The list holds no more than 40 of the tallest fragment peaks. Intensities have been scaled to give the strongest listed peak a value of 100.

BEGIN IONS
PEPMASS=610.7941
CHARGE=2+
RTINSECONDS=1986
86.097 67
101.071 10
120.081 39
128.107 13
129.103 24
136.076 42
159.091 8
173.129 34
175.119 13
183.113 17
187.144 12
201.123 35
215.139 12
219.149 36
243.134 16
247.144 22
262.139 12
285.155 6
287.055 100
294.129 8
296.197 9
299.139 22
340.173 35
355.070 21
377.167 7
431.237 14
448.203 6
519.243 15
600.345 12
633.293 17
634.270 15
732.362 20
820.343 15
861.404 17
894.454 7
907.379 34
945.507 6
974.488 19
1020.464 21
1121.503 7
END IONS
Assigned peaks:
262.139	y2+
377.167	y3+
448.203	y4+
519.243	y5+
634.270	y6+
820.343	y7+
907.379	y8+
1020.464	y9+
1121.503	y10+
201.123	b2+
129.103	y1-H2O+
183.113	b2-H2O+
296.197	b3-H2O+
173.129	a2+
86.097	imm(L/I)
159.091	imm(W)
Match: VTLSWDAADDK
Estimated probability: 99%
PTMs: none; Monoisotopic mass: 1219.5721 Da; Precursor error: +1.3 ppm; Matched intensity: 38%; Bond coverage: 9 of 10; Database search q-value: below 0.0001; Source protein: Fibronectin type III domain protein (MXAN_4796, Q1D315); Protein's organism: Myxococcus xanthus; Neutral mass: 1219.574 Da; Residues whose order the peaks leave open: D10-K11

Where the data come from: Material from Myxococcus xanthus DK 1622 was analysed. Experimental condition: strain: DK1622 derivative. The proteins had been digested by trypsin. The instrument used was Q Exactive.